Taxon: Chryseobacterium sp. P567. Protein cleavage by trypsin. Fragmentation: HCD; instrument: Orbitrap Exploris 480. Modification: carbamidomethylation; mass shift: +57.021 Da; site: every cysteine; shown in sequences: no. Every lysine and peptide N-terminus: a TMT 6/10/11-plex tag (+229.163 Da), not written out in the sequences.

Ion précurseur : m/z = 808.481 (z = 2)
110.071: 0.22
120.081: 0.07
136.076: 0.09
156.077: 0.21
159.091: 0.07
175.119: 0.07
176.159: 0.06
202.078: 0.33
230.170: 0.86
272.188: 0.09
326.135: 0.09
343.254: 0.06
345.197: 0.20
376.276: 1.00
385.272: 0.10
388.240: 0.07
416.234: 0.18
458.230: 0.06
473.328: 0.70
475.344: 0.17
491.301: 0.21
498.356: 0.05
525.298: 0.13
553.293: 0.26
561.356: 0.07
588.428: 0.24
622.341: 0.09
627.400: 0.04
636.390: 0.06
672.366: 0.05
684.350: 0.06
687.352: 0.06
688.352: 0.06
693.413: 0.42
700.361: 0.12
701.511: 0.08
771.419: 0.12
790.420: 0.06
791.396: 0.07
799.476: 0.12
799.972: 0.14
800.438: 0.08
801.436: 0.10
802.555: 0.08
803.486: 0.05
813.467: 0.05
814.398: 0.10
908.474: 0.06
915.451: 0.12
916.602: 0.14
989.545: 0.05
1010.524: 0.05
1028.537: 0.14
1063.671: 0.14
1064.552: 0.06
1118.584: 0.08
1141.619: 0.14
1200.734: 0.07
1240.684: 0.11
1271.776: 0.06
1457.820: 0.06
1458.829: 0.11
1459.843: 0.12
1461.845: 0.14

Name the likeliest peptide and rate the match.
DAHFNTILVK
Estimated confidence: 0.99

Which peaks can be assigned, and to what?
y1	376.276
y2	475.344
y3	588.428
y4	701.511
y5	802.555
y6	916.602
y7	1063.671
y8	1200.734
y9	1271.776
y9^2+	636.390
b1	345.197
b2	416.234
b3	553.293
b4	700.361
b5	814.398
b6	915.451
b6^2+	458.230
b7	1028.537
b8	1141.619
b9	1240.684
b7-H2O	1010.524
a2	388.240
a3	525.298
a4	672.366
parent-H2O^2+	799.476
parent-NH3^2+	799.972
H immonium	110.071
F immonium	120.081
intact tag	230.170

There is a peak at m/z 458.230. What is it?
The signal at m/z 458.230 is annotated b6^2+: the first 6 residues (DAHFNT), charge 2+.